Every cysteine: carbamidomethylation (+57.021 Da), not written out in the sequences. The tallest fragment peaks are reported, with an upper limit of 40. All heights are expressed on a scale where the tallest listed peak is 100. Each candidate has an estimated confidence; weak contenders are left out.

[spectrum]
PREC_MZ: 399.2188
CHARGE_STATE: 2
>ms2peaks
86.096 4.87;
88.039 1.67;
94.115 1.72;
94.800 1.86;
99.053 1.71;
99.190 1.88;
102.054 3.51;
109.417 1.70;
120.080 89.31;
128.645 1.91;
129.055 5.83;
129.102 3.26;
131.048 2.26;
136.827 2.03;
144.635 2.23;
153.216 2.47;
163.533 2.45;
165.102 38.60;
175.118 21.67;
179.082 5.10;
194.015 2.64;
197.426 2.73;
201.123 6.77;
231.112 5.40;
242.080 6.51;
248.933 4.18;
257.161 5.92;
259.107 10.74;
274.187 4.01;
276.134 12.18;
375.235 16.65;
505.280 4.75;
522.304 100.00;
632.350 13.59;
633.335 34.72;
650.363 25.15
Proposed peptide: AGFFSIR (0.50)
Measured neutral mass: 796.423 Da
Fragment matches:
86.10: imm. L/I
120.08: imm. F
175.12: y1
201.12: internal SI
276.13: b3
375.24: y3
505.28: y4-NH3
522.30: y4

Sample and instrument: Sample: Mus musculus. Sample conditions: strain: GC-1 spermatogonial cell line; material: cell lysate; extract: anti-Flag immunoprecipitation, in-gel digest. Proteins were subjected to digestion with trypsin. Which instrument? Orbitrap Fusion Lumos. Fragment m/z values are singly charged equivalents where a charge could be assigned, and as recorded otherwise.